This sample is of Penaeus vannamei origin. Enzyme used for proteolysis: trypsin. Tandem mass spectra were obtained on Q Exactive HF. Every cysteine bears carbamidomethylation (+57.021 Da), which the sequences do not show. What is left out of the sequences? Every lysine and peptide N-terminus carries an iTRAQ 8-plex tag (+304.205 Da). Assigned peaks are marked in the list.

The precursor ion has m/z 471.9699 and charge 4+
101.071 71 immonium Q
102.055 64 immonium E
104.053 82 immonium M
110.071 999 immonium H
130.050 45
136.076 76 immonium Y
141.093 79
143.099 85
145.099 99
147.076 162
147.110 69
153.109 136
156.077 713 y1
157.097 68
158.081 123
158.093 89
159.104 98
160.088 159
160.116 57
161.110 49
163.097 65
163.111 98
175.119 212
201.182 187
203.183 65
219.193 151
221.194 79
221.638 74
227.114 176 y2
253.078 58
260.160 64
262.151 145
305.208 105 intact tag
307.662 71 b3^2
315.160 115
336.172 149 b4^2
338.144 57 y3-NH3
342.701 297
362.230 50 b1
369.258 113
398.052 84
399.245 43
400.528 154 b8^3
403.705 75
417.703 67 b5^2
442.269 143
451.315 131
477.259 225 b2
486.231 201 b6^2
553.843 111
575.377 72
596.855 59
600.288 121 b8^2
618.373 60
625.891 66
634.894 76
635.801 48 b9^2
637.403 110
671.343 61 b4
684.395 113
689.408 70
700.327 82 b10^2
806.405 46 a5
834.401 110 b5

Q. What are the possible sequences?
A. GDHGYHLDAEMQAH
Assignment confidence: secure, 99%
Alternatives: n/a

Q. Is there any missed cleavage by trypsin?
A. No.

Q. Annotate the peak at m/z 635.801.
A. Ion b9^2 is the peak at m/z 635.801: the first 9 residues (GDHGYHLDA), charge 2+.